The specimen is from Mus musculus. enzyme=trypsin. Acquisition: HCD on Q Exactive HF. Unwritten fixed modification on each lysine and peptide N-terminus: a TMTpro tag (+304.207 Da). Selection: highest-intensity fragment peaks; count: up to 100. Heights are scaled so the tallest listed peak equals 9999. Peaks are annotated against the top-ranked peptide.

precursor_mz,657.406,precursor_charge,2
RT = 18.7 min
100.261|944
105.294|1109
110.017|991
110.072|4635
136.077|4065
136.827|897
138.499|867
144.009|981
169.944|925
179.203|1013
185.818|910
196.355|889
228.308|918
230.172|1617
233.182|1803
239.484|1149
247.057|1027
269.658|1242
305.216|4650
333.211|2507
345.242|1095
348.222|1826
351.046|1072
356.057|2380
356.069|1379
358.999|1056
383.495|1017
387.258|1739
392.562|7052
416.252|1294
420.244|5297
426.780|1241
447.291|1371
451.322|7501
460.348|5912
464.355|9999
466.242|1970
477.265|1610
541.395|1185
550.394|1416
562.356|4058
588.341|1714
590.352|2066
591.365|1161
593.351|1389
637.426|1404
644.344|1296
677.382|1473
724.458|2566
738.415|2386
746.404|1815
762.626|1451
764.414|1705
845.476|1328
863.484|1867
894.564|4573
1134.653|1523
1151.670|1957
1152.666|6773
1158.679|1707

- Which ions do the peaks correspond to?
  [(451.322, "y1 +K"), (550.394, "y2 +V"), (637.426, "y3 +S"), (724.458, "y4 +S"), (894.564, "y6 +GI"), (420.244, "b1 +D"), (477.265, "b2 +G"), (590.352, "b3 +I"), (677.382, "b4 +S"), (764.414, "b5 +S"), (863.484, "b6 +V"), (746.404, "b5-H2O"), (845.476, "b6-H2O"), (562.356, "a3"), (305.216, "cleaved tag")]

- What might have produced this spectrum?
  DGISSVK - 99%

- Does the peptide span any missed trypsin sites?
  The peptide contains none.

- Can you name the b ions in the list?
  b1, b2, b3, b4, b5 and b6.

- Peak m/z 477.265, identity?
  mz=477.265; ion=b2; description=the first 2 residues (DG), charge 1+